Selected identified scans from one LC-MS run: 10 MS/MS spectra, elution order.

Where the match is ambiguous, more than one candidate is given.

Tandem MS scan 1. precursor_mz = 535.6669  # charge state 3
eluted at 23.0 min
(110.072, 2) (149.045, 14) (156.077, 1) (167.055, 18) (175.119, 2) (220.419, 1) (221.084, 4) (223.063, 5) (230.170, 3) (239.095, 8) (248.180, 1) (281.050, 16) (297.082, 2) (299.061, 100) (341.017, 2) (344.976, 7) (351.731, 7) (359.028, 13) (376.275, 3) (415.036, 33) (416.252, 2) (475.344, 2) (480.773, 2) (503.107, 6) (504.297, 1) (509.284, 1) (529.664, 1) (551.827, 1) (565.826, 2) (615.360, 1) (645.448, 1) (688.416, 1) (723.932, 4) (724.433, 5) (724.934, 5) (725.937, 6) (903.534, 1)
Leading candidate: (tmt)-K(tmt)DEEGLVK(tmt) (fairly high, 90%)
Calculated monoisotopic mass: 1603.9754 Da; Explained intensity: 10%
Fragment assignments:
(110.072, 2) [?] (149.045, 14) [?] (156.077, 1) [?] (167.055, 18) [?] (175.119, 2) [?] (220.419, 1) [?] (221.084, 4) [?] (223.063, 5) [?] (230.170, 3) [tag ion] (239.095, 8) [?] (248.180, 1) [?] (281.050, 16) [?] (297.082, 2) [?] (299.061, 100) [?] (341.017, 2) [?] (344.976, 7) [?] (351.731, 7) [b2++] (359.028, 13) [?] (376.275, 3) [y1] (415.036, 33) [?] (416.252, 2) [b3++] (475.344, 2) [y2] (480.773, 2) [b4++] (503.107, 6) [?] (504.297, 1) [?] (509.284, 1) [b5++] (529.664, 1) [precursor-H2O+++] (551.827, 1) [?] (565.826, 2) [b6++] (615.360, 1) [b7++] (645.448, 1) [y4] (688.416, 1) [?] (723.932, 4) [?] (724.433, 5) [?] (724.934, 5) [?] (725.937, 6) [?] (903.534, 1) [y6]

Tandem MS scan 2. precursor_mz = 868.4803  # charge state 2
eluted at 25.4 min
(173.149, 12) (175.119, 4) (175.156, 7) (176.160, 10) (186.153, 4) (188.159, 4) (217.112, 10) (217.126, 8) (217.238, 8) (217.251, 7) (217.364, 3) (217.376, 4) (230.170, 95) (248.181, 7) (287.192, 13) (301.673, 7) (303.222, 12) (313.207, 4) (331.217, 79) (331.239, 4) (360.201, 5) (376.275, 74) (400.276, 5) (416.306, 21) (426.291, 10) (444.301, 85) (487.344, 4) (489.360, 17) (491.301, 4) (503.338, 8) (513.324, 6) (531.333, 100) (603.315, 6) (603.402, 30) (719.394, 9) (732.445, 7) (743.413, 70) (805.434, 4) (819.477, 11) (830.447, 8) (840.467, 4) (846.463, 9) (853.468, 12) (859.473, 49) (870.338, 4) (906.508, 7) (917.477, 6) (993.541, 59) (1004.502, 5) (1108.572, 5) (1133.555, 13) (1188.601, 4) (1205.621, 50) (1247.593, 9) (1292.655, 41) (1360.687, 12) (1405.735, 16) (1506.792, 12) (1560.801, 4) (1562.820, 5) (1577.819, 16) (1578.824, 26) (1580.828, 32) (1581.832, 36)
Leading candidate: (tmt)-TISPDSSSENLK(tmt) (high, 99%)
Calculated monoisotopic mass: 1734.9405 Da; Explained intensity: 75%; Protein: DNA-protecting protein DprA (dprA, A0ABX6ND10); Species: Oceanidesulfovibrio marinus
Fragment assignments:
(173.149, 12) [?] (175.119, 4) [?] (175.156, 7) [?] (176.160, 10) [?] (186.153, 4) [?] (188.159, 4) [?] (217.112, 10) [?] (217.126, 8) [?] (217.238, 8) [?] (217.251, 7) [?] (217.364, 3) [?] (217.376, 4) [?] (230.170, 95) [tag ion] (248.181, 7) [?] (287.192, 13) [?] (301.673, 7) [?] (303.222, 12) [a1] (313.207, 4) [?] (331.217, 79) [b1] (331.239, 4) [?] (360.201, 5) [?] (376.275, 74) [y1] (400.276, 5) [?] (416.306, 21) [a2] (426.291, 10) [b2-H2O] (444.301, 85) [b2] (487.344, 4) [?] (489.360, 17) [y2] (491.301, 4) [?] (503.338, 8) [a3] (513.324, 6) [b3-H2O] (531.333, 100) [b3] (603.315, 6) [y9++] (603.402, 30) [y3] (719.394, 9) [?] (732.445, 7) [y4] (743.413, 70) [b5] (805.434, 4) [?] (819.477, 11) [y5] (830.447, 8) [b6] (840.467, 4) [?] (846.463, 9) [?] (853.468, 12) [?] (859.473, 49) [precursor-H2O++] (870.338, 4) [?] (906.508, 7) [y6] (917.477, 6) [b7] (993.541, 59) [y7] (1004.502, 5) [b8] (1108.572, 5) [y8] (1133.555, 13) [b9] (1188.601, 4) [y9-NH3] (1205.621, 50) [y9] (1247.593, 9) [b10] (1292.655, 41) [y10] (1360.687, 12) [b11] (1405.735, 16) [y11] (1506.792, 12) [?] (1560.801, 4) [?] (1562.820, 5) [?] (1577.819, 16) [?] (1578.824, 26) [?] (1580.828, 32) [?] (1581.832, 36) [?]

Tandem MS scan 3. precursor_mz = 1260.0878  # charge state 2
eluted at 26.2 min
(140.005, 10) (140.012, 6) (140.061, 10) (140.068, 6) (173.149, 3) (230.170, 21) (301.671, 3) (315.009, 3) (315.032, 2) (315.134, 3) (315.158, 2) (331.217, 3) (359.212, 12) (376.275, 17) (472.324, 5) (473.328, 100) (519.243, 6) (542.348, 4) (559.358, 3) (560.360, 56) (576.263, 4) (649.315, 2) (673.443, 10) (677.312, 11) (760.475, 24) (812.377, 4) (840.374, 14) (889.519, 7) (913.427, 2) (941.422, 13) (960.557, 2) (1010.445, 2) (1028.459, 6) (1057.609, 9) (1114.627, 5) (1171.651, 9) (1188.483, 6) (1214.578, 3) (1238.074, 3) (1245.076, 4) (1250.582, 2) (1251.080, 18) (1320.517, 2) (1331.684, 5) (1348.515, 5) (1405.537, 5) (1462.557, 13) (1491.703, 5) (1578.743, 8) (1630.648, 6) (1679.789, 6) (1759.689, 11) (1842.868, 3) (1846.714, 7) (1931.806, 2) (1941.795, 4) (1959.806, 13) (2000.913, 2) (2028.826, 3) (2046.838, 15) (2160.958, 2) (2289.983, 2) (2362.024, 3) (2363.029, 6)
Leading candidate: (tmt)-EC(cam)GTYTSC(cam)C(cam)GGPAESISPK(tmt) (high, 99%)
Calculated monoisotopic mass: 2518.1544 Da; Explained intensity: 86%
Fragment assignments:
(140.005, 10) [?] (140.012, 6) [?] (140.061, 10) [?] (140.068, 6) [?] (173.149, 3) [?] (230.170, 21) [tag ion] (301.671, 3) [?] (315.009, 3) [?] (315.032, 2) [?] (315.134, 3) [?] (315.158, 2) [?] (331.217, 3) [a1] (359.212, 12) [b1] (376.275, 17) [y1] (472.324, 5) [?] (473.328, 100) [y2] (519.243, 6) [b2] (542.348, 4) [y3-H2O] (559.358, 3) [?] (560.360, 56) [y3] (576.263, 4) [b3] (649.315, 2) [a4] (673.443, 10) [y4] (677.312, 11) [b4] (760.475, 24) [y5] (812.377, 4) [a5] (840.374, 14) [b5] (889.519, 7) [y6] (913.427, 2) [a6] (941.422, 13) [b6] (960.557, 2) [y7] (1010.445, 2) [b7-H2O] (1028.459, 6) [b7] (1057.609, 9) [y8] (1114.627, 5) [y9] (1171.651, 9) [y10] (1188.483, 6) [b8] (1214.578, 3) [?] (1238.074, 3) [?] (1245.076, 4) [?] (1250.582, 2) [?] (1251.080, 18) [precursor-H2O++] (1320.517, 2) [a9] (1331.684, 5) [y11] (1348.515, 5) [b9] (1405.537, 5) [b10] (1462.557, 13) [b11] (1491.703, 5) [y12] (1578.743, 8) [y13] (1630.648, 6) [b13] (1679.789, 6) [y14] (1759.689, 11) [b14] (1842.868, 3) [y15] (1846.714, 7) [b15] (1931.806, 2) [a16] (1941.795, 4) [b16-H2O] (1959.806, 13) [b16] (2000.913, 2) [y17] (2028.826, 3) [b17-H2O] (2046.838, 15) [b17] (2160.958, 2) [y18] (2289.983, 2) [?] (2362.024, 3) [?] (2363.029, 6) [?]

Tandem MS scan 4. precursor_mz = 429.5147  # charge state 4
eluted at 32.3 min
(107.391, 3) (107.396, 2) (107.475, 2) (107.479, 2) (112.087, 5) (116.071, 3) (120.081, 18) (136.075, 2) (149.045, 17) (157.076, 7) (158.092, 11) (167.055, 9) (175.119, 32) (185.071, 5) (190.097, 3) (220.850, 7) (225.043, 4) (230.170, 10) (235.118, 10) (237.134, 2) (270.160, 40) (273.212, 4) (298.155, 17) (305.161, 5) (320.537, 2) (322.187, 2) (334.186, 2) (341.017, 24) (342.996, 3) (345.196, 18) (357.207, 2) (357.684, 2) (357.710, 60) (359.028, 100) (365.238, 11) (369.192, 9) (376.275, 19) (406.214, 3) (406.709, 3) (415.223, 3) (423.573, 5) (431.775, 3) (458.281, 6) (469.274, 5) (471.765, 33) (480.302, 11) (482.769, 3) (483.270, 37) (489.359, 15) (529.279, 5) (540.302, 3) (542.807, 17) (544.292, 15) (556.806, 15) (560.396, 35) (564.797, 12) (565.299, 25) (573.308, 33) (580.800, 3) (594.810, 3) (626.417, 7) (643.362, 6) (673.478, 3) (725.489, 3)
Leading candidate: (tmt)-AQDVLPHVHLK(tmt) (fairly high, 90%)
Calculated monoisotopic mass: 1714.0296 Da; Explained intensity: 12%
Fragment assignments:
(107.391, 3) [?] (107.396, 2) [?] (107.475, 2) [?] (107.479, 2) [?] (112.087, 5) [?] (116.071, 3) [?] (120.081, 18) [?] (136.075, 2) [?] (149.045, 17) [?] (157.076, 7) [?] (158.092, 11) [?] (167.055, 9) [?] (175.119, 32) [?] (185.071, 5) [?] (190.097, 3) [?] (220.850, 7) [?] (225.043, 4) [?] (230.170, 10) [tag ion] (235.118, 10) [?] (237.134, 2) [?] (270.160, 40) [?] (273.212, 4) [a1] (298.155, 17) [?] (305.161, 5) [?] (320.537, 2) [y6+++] (322.187, 2) [?] (334.186, 2) [?] (341.017, 24) [?] (342.996, 3) [?] (345.196, 18) [?] (357.207, 2) [?] (357.684, 2) [?] (357.710, 60) [?] (359.028, 100) [?] (365.238, 11) [?] (369.192, 9) [?] (376.275, 19) [y1] (406.214, 3) [?] (406.709, 3) [?] (415.223, 3) [?] (423.573, 5) [?] (431.775, 3) [y5++] (458.281, 6) [?] (469.274, 5) [?] (471.765, 33) [?] (480.302, 11) [y6++] (482.769, 3) [?] (483.270, 37) [?] (489.359, 15) [y2] (529.279, 5) [?] (540.302, 3) [?] (542.807, 17) [?] (544.292, 15) [b3] (556.806, 15) [?] (560.396, 35) [?] (564.797, 12) [?] (565.299, 25) [?] (573.308, 33) [?] (580.800, 3) [?] (594.810, 3) [?] (626.417, 7) [y3] (643.362, 6) [b4] (673.478, 3) [?] (725.489, 3) [y4]

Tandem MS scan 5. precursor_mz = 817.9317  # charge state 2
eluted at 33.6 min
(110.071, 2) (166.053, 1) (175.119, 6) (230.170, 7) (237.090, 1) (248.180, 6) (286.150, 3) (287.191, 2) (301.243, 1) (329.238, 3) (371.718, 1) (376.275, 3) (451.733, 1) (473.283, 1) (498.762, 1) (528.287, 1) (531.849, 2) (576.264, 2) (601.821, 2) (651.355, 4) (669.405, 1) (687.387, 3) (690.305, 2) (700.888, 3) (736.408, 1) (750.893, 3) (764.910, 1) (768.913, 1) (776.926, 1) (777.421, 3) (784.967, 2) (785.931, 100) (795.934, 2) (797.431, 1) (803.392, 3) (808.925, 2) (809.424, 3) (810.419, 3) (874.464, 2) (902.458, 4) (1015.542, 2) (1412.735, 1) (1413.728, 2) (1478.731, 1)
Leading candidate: (tmt)-GC(cam)ENLVLM(ox)GIQR (fairly high, 90%)
Calculated monoisotopic mass: 1633.8483 Da; Explained intensity: 70%; Protein: Bifunctional protein PyrR (pyrR, A0A6P1ZJS2); Species: Oceanidesulfovibrio marinus
Fragment assignments:
(110.071, 2) [?] (166.053, 1) [?] (175.119, 6) [y1] (230.170, 7) [tag ion] (237.090, 1) [?] (248.180, 6) [?] (286.150, 3) [y2-NH3] (287.191, 2) [b1] (301.243, 1) [?] (329.238, 3) [?] (371.718, 1) [?] (376.275, 3) [?] (451.733, 1) [?] (473.283, 1) [y4] (498.762, 1) [?] (528.287, 1) [?] (531.849, 2) [?] (576.264, 2) [b3] (601.821, 2) [?] (651.355, 4) [?] (669.405, 1) [y6-CH4SO] (687.387, 3) [?] (690.305, 2) [b4] (700.888, 3) [?] (736.408, 1) [?] (750.893, 3) [?] (764.910, 1) [?] (768.913, 1) [?] (776.926, 1) [?] (777.421, 3) [?] (784.967, 2) [?] (785.931, 100) [precursor-CH4SO++] (795.934, 2) [?] (797.431, 1) [?] (803.392, 3) [b5] (808.925, 2) [precursor-H2O++] (809.424, 3) [precursor-NH3++] (810.419, 3) [?] (874.464, 2) [a6] (902.458, 4) [b6] (1015.542, 2) [b7] (1412.735, 1) [?] (1413.728, 2) [?] (1478.731, 1) [?]

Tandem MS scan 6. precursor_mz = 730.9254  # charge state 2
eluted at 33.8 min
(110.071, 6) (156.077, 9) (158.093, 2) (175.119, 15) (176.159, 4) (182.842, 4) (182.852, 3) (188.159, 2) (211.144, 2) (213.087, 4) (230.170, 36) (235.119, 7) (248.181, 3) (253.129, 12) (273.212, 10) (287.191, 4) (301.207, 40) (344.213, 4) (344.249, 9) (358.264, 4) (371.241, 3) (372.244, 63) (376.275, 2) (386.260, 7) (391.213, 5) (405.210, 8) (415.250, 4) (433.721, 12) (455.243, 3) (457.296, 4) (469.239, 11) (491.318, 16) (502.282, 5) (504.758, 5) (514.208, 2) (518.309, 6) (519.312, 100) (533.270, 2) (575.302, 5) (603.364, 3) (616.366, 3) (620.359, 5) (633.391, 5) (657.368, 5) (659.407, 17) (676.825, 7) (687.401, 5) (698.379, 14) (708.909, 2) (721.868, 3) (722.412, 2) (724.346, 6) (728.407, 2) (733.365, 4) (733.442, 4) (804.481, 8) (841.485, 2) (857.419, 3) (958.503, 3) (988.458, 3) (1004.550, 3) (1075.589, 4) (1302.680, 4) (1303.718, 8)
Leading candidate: (tmt)-GVAYLAPVATNR (fairly high, 90%)
Calculated monoisotopic mass: 1459.8350 Da; Explained intensity: 19%
Fragment assignments:
(110.071, 6) [?] (156.077, 9) [?] (158.093, 2) [y1-NH3] (175.119, 15) [y1] (176.159, 4) [?] (182.842, 4) [?] (182.852, 3) [?] (188.159, 2) [?] (211.144, 2) [?] (213.087, 4) [?] (230.170, 36) [tag ion] (235.119, 7) [?] (248.181, 3) [?] (253.129, 12) [?] (273.212, 10) [?] (287.191, 4) [b1] (301.207, 40) [?] (344.213, 4) [?] (344.249, 9) [?] (358.264, 4) [a2] (371.241, 3) [?] (372.244, 63) [?] (376.275, 2) [?] (386.260, 7) [b2] (391.213, 5) [?] (405.210, 8) [?] (415.250, 4) [?] (433.721, 12) [?] (455.243, 3) [?] (457.296, 4) [b3] (469.239, 11) [?] (491.318, 16) [?] (502.282, 5) [?] (504.758, 5) [?] (514.208, 2) [?] (518.309, 6) [?] (519.312, 100) [?] (533.270, 2) [?] (575.302, 5) [?] (603.364, 3) [?] (616.366, 3) [?] (620.359, 5) [b4] (633.391, 5) [?] (657.368, 5) [y6] (659.407, 17) [?] (676.825, 7) [?] (687.401, 5) [?] (698.379, 14) [?] (708.909, 2) [?] (721.868, 3) [?] (722.412, 2) [precursor-NH3++] (724.346, 6) [?] (728.407, 2) [y7] (733.365, 4) [?] (733.442, 4) [b5] (804.481, 8) [b6] (841.485, 2) [y8] (857.419, 3) [?] (958.503, 3) [?] (988.458, 3) [?] (1004.550, 3) [y9] (1075.589, 4) [y10] (1302.680, 4) [?] (1303.718, 8) [?]
Probably co-isolated: (tmt)-NASPEEMIAIR, 2+, precursor 730.39. Ions: 415.25 b2, 502.28 b3, 603.36 y5, 857.42 b6, 958.50 y8, 988.46 b7

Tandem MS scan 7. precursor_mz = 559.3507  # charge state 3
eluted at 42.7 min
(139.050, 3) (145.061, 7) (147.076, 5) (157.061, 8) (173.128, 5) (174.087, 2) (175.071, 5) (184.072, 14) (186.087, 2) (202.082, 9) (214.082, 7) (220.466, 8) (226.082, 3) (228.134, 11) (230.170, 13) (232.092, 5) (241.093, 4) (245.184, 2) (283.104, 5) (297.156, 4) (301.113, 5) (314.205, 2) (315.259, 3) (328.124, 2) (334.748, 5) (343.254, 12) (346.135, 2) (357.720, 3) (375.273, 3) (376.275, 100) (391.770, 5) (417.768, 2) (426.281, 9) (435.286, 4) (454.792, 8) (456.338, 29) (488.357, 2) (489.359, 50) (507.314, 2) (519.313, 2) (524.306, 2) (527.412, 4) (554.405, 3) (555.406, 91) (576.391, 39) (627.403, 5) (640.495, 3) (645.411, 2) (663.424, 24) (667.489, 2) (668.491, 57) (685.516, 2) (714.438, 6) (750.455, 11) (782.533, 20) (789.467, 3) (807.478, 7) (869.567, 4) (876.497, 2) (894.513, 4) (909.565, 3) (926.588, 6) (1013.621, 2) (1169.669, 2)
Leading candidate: (tmt)-ILVINSGSSSIK(tmt) (high, 99%)
Calculated monoisotopic mass: 1675.0286 Da; Explained intensity: 84%; Protein: Acetate kinase (ackA, A0A6P1ZHA9); Species: Oceanidesulfovibrio marinus
Fragment assignments:
(139.050, 3) [?] (145.061, 7) [internal-SG] (147.076, 5) [internal-SS-CO] (157.061, 8) [internal-SS-H2O] (173.128, 5) [?] (174.087, 2) [internal-NS-CO] (175.071, 5) [internal-SS] (184.072, 14) [internal-NS-H2O] (186.087, 2) [?] (202.082, 9) [internal-NS] (214.082, 7) [internal-SGS-H2O] (220.466, 8) [?] (226.082, 3) [?] (228.134, 11) [internal-IN] (230.170, 13) [tag ion] (232.092, 5) [internal-SGS] (241.093, 4) [?] (245.184, 2) [y2++] (283.104, 5) [?] (297.156, 4) [?] (301.113, 5) [?] (314.205, 2) [?] (315.259, 3) [a1] (328.124, 2) [?] (334.748, 5) [?] (343.254, 12) [b1] (346.135, 2) [internal-NSGS] (357.720, 3) [?] (375.273, 3) [?] (376.275, 100) [y1] (391.770, 5) [?] (417.768, 2) [?] (426.281, 9) [?] (435.286, 4) [?] (454.792, 8) [?] (456.338, 29) [b2] (488.357, 2) [?] (489.359, 50) [y2] (507.314, 2) [?] (519.313, 2) [?] (524.306, 2) [?] (527.412, 4) [a3] (554.405, 3) [?] (555.406, 91) [b3] (576.391, 39) [y3] (627.403, 5) [?] (640.495, 3) [a4] (645.411, 2) [y4-H2O] (663.424, 24) [y4] (667.489, 2) [?] (668.491, 57) [b4] (685.516, 2) [?] (714.438, 6) [?] (750.455, 11) [y5] (782.533, 20) [b5] (789.467, 3) [y6-H2O] (807.478, 7) [y6] (869.567, 4) [b6] (876.497, 2) [y7-H2O] (894.513, 4) [y7] (909.565, 3) [b7-NH3] (926.588, 6) [b7] (1013.621, 2) [b8] (1169.669, 2) [b10-H2O]

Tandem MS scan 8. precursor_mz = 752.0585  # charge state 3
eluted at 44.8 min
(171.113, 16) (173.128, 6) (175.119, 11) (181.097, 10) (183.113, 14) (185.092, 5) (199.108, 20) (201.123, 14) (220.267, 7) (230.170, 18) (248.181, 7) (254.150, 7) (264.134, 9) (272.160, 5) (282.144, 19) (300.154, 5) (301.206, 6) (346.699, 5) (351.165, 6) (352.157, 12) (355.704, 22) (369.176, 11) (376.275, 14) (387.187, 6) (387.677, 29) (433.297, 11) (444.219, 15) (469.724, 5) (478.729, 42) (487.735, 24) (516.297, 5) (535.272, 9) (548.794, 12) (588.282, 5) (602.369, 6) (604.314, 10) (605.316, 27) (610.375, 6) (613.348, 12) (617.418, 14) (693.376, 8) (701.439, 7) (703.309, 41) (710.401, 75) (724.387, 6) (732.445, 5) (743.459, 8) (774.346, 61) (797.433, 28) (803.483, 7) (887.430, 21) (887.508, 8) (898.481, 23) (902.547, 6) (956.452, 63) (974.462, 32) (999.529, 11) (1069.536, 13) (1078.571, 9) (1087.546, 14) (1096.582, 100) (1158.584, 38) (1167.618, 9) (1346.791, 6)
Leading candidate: (tmt)-DENDALSLAPTTSPPPLMR (high, 99%)
Calculated monoisotopic mass: 2253.1514 Da; Explained intensity: 71%
Fragment assignments:
(171.113, 16) [internal-PT-CO] (173.128, 6) [internal-LS-CO] (175.119, 11) [y1] (181.097, 10) [internal-PT-H2O] (183.113, 14) [internal-LS-H2O] (185.092, 5) [internal-SP] (199.108, 20) [internal-PT] (201.123, 14) [internal-LS] (220.267, 7) [?] (230.170, 18) [tag ion] (248.181, 7) [?] (254.150, 7) [internal-ALS-H2O] (264.134, 9) [internal-SPP-H2O] (272.160, 5) [internal-ALS] (282.144, 19) [internal-SPP] (300.154, 5) [internal-DAL] (301.206, 6) [?] (346.699, 5) [?] (351.165, 6) [?] (352.157, 12) [?] (355.704, 22) [y6++] (369.176, 11) [?] (376.275, 14) [?] (387.187, 6) [internal-DALS] (387.677, 29) [?] (433.297, 11) [?] (444.219, 15) [?] (469.724, 5) [?] (478.729, 42) [?] (487.735, 24) [?] (516.297, 5) [y4] (535.272, 9) [?] (548.794, 12) [y10++] (588.282, 5) [b3] (602.369, 6) [?] (604.314, 10) [?] (605.316, 27) [?] (610.375, 6) [?] (613.348, 12) [y5] (617.418, 14) [?] (693.376, 8) [y6-NH3] (701.439, 7) [?] (703.309, 41) [b4] (710.401, 75) [y6] (724.387, 6) [?] (732.445, 5) [?] (743.459, 8) [?] (774.346, 61) [b5] (797.433, 28) [y7] (803.483, 7) [?] (887.430, 21) [b6] (887.508, 8) [?] (898.481, 23) [y8] (902.547, 6) [?] (956.452, 63) [b7-H2O] (974.462, 32) [b7] (999.529, 11) [y9] (1069.536, 13) [b8-H2O] (1078.571, 9) [y10-H2O] (1087.546, 14) [b8] (1096.582, 100) [y10] (1158.584, 38) [b9] (1167.618, 9) [y11] (1346.791, 6) [?]
Probably co-isolated: (tmt)-ATSLVADALGK(tmt), 2+, precursor 752.46. Ions: 376.28 y1, 433.30 y2, 602.37 b4, 617.42 y4, 701.44 b5, 732.45 y5, 803.48 y6, 887.51 b7, 902.55 y7

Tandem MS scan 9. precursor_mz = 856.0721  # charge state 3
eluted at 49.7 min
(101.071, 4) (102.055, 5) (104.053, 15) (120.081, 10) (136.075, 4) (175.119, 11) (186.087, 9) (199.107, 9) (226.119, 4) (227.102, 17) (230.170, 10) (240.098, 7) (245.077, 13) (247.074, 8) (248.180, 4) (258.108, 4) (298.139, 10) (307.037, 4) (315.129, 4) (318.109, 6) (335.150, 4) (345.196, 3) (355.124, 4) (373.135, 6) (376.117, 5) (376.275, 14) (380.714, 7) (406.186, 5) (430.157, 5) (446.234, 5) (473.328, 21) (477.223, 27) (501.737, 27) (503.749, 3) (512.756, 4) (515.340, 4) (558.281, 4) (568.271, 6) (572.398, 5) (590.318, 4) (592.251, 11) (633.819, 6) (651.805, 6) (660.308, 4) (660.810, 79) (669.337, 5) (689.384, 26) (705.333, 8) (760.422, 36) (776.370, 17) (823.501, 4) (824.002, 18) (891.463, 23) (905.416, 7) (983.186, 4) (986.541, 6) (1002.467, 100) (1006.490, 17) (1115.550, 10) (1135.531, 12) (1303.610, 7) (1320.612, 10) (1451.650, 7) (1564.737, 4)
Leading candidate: (tmt)-LC(cam)SVAMDEQGMLPEALDAAC(cam)R (high, 99%)
Calculated monoisotopic mass: 2565.1898 Da; Explained intensity: 69%; Protein: PLP-dependent aminotransferase family protein (DQK91_17425, A0A6P1ZC54); Species: Oceanidesulfovibrio marinus
Fragment assignments:
(101.071, 4) [imm(Q)] (102.055, 5) [imm(E)] (104.053, 15) [imm(M)] (120.081, 10) [?] (136.075, 4) [?] (175.119, 11) [y1] (186.087, 9) [internal-QG] (199.107, 9) [internal-PE-CO] (226.119, 4) [?] (227.102, 17) [internal-PE] (230.170, 10) [tag ion] (240.098, 7) [internal-EQ-H2O] (245.077, 13) [internal-DE] (247.074, 8) [internal-MD] (248.180, 4) [?] (258.108, 4) [internal-EQ] (298.139, 10) [internal-PEA] (307.037, 4) [?] (315.129, 4) [internal-EQG] (318.109, 6) [internal-AMD] (335.150, 4) [y2] (345.196, 3) [?] (355.124, 4) [internal-DEQ-H2O] (373.135, 6) [internal-DEQ] (376.117, 5) [internal-MDE] (376.275, 14) [?] (380.714, 7) [?] (406.186, 5) [y3] (430.157, 5) [internal-DEQG] (446.234, 5) [?] (473.328, 21) [?] (477.223, 27) [y4] (501.737, 27) [y9++] (503.749, 3) [?] (512.756, 4) [?] (515.340, 4) [?] (558.281, 4) [y10++] (568.271, 6) [?] (572.398, 5) [?] (590.318, 4) [b3] (592.251, 11) [y5] (633.819, 6) [?] (651.805, 6) [?] (660.308, 4) [?] (660.810, 79) [?] (669.337, 5) [?] (689.384, 26) [b4] (705.333, 8) [y6] (760.422, 36) [b5] (776.370, 17) [y7] (823.501, 4) [?] (824.002, 18) [?] (891.463, 23) [b6] (905.416, 7) [y8] (983.186, 4) [?] (986.541, 6) [?] (1002.467, 100) [y9] (1006.490, 17) [b7] (1115.550, 10) [y10] (1135.531, 12) [b8] (1303.610, 7) [y12] (1320.612, 10) [b10] (1451.650, 7) [b11] (1564.737, 4) [b12]

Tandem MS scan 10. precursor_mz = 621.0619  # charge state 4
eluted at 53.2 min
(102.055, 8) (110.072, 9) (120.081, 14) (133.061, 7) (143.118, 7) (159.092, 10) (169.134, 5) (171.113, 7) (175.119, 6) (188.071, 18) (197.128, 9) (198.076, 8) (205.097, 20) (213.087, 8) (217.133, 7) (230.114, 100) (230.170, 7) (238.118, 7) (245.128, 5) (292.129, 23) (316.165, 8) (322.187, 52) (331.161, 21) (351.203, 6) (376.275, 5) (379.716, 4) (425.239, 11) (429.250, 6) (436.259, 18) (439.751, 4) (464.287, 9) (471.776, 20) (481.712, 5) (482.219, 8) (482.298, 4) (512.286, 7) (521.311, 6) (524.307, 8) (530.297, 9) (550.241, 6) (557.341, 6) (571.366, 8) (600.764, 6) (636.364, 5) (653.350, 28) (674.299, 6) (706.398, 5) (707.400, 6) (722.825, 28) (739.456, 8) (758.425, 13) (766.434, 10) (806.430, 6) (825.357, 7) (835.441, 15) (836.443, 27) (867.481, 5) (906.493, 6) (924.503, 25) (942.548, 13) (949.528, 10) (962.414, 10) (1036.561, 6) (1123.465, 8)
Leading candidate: (tmt)-FFELTGIPFTHHC(cam)IDDFR (high, 99%)
Calculated monoisotopic mass: 2480.2150 Da; Explained intensity: 33%; Protein: Dissimilatory-type sulfite reductase subunit beta (dsrB, A0A6P1ZKV4); Species: Oceanidesulfovibrio marinus
Fragment assignments:
(102.055, 8) [imm(E)] (110.072, 9) [imm(H)] (120.081, 14) [imm(F)] (133.061, 7) [?] (143.118, 7) [?] (159.092, 10) [?] (169.134, 5) [?] (171.113, 7) [?] (175.119, 6) [y1] (188.071, 18) [?] (197.128, 9) [?] (198.076, 8) [?] (205.097, 20) [?] (213.087, 8) [?] (217.133, 7) [?] (230.114, 100) [?] (230.170, 7) [tag ion] (238.118, 7) [?] (245.128, 5) [?] (292.129, 23) [?] (316.165, 8) [?] (322.187, 52) [y2] (331.161, 21) [?] (351.203, 6) [?] (376.275, 5) [?] (379.716, 4) [?] (425.239, 11) [?] (429.250, 6) [?] (436.259, 18) [?] (439.751, 4) [?] (464.287, 9) [?] (471.776, 20) [?] (481.712, 5) [y7++] (482.219, 8) [y11+++] (482.298, 4) [?] (512.286, 7) [?] (521.311, 6) [?] (524.307, 8) [b2] (530.297, 9) [?] (550.241, 6) [y8++] (557.341, 6) [?] (571.366, 8) [?] (600.764, 6) [y9++] (636.364, 5) [?] (653.350, 28) [b3] (674.299, 6) [y10++] (706.398, 5) [?] (707.400, 6) [?] (722.825, 28) [y11++] (739.456, 8) [?] (758.425, 13) [?] (766.434, 10) [b4] (806.430, 6) [?] (825.357, 7) [y6] (835.441, 15) [?] (836.443, 27) [?] (867.481, 5) [b5] (906.493, 6) [b6-H2O] (924.503, 25) [b6] (942.548, 13) [?] (949.528, 10) [?] (962.414, 10) [y7] (1036.561, 6) [?] (1123.465, 8) [?]

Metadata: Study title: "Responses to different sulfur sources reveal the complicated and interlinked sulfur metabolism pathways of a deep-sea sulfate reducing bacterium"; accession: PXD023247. Organism of origin: Oceanidesulfovibrio marinus. Sample details: run type: fraction series; strain: CS1; material: cells. Digestion enzyme: trypsin. Instrument and fragmentation method: Q Exactive Plus, HCD.